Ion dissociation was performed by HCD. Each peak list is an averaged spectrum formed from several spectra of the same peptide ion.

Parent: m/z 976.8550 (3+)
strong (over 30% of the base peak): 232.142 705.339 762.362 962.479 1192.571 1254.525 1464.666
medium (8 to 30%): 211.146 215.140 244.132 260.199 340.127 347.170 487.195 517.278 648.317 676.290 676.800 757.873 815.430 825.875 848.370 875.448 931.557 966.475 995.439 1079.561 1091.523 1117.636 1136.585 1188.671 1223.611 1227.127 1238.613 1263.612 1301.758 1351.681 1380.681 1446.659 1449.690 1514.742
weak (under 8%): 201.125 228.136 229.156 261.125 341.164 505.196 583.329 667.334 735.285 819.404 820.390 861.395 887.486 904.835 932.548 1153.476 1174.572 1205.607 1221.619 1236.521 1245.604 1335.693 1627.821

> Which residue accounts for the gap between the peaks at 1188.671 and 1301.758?
The separation is 113.087, consistent with leucine or isoleucine (L/I) at residue mass 113.084.

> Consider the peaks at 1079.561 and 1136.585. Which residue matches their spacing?
The distance between the peaks is 57.024, which fits the residue mass of glycine (G), 57.021.

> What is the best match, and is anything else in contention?
TDFRGELFIGSQYLLAWSDKLVELK
Chance of being right: 0.99

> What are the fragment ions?
1188.671 [y10], 1117.636 [y9], 1351.681 [b12], 1079.561 [b9], 1301.758 [y11], 966.475 [b8], 931.557 [y8], 757.873 [b13(2+)], 1514.742 [b13], 260.199 [y2], 1136.585 [b10], 1223.611 [b11], 1627.821 [b14], 819.404 [b7], 932.548 [y8 iso1], 667.334 [b12-H2O(2+)], 1205.607 [b11-H2O], 904.835 [y23(3+)]